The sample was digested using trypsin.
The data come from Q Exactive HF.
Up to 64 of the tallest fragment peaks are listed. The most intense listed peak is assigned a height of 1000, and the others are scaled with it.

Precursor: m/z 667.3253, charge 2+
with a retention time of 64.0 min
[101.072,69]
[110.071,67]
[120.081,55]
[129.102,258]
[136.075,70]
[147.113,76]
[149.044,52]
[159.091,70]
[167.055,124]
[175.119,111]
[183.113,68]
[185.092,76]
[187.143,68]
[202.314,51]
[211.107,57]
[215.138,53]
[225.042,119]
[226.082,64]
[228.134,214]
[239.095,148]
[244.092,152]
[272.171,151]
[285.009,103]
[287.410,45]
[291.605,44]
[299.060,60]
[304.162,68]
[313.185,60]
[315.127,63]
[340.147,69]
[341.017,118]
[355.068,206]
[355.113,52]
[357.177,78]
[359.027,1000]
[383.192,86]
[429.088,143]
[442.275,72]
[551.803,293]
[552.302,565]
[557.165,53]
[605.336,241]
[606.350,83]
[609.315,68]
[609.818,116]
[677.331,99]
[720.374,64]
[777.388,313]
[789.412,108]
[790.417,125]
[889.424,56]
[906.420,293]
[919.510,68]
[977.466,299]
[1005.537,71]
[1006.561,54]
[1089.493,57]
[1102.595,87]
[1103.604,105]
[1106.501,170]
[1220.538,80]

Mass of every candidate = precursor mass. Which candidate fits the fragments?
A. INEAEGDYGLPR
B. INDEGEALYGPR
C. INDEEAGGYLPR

A, peptide INEAEGDYGLPR.

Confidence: high
Peak annotations: 136.075 -> immonium Y, 175.119 -> y1, 211.107 -> b2-NH3, 228.134 -> b2, 272.171 -> y2, 315.127 -> int(NEA), 340.147 -> b3-NH3, 357.177 -> b3, 442.275 -> y4, 605.336 -> y5, 720.374 -> y6, 777.388 -> y7, 906.420 -> y8, 977.466 -> y9, 1089.493 -> y10-NH3, 1106.501 -> y10, 1220.538 -> y11